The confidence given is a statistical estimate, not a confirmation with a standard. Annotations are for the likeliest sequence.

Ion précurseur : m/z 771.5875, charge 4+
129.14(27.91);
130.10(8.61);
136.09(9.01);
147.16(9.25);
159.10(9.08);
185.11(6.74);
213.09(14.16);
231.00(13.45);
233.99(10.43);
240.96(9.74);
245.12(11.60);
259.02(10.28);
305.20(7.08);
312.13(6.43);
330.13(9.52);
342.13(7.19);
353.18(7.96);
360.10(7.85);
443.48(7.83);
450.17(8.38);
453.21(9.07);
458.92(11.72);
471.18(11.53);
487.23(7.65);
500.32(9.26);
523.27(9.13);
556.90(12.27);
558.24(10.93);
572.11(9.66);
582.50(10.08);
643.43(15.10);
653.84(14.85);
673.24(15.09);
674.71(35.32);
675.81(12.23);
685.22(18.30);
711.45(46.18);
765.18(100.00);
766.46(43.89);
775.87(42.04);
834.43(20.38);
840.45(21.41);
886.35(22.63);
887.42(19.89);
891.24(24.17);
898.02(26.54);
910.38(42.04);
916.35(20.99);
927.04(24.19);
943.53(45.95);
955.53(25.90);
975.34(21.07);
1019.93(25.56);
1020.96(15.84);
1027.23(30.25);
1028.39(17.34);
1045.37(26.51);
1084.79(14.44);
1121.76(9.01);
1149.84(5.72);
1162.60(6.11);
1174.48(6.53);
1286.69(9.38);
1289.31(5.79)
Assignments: 147.16 (y1 +K) | 233.99 (y2 +S) | 305.20 (y3 +A) | 886.35 (y8) | 500.32 (y9++ +L) | 1162.60 (y10 +Y) | 653.84 (y12++ +GS) | 711.45 (y13++ +D) | 775.87 (y14++ +E) | 898.02 (y16++ +DE) | 955.53 (y17++ +D) | 1019.93 (y18++ +E) | 1084.79 (y19++ +E) | 766.46 (y20+++ +E) | 471.18 (b5) | 558.24 (b6 +S) | 673.24 (b7 +D) | 916.35 (b9 +NE) | 458.92 (b9++) | 1045.37 (b10 +E) | 523.27 (b10++) | 1174.48 (b11 +E) | 1289.31 (b12 +D) | 129.14 (y1-H2O) | 353.18 (b4-NH3) | 453.21 (b5-H2O) | 1027.23 (b10-H2O) | 245.12 (a3) | 342.13 (a4) | 840.45 (y15++ or b23+++) | 136.09 (imm(Y))
ID: KSGPTSDNEEEDDEEDGSYLHPSLFASK (99%)
Mods: none
Molecular formula: C129H191N33O55
Cleavages seen: 17 of 27
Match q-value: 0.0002
Stretches of unproven order: K1-T5, D13-E14, G17-S18, H21-F25

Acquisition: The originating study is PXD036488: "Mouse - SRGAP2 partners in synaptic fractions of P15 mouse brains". Sample organism: Mus musculus. The sample: strain: Swiss; material: brain synaptic membrane fraction; time: postnatal day 15; extract: co-immunoprecipitation, on-bead tryptic digest. Enzymatic digestion was performed using trypsin. Fragmentation was carried out by HCD, with Orbitrap Fusion as the instrument. Fragment masses are of low resolution, good to about 0.5 m/z.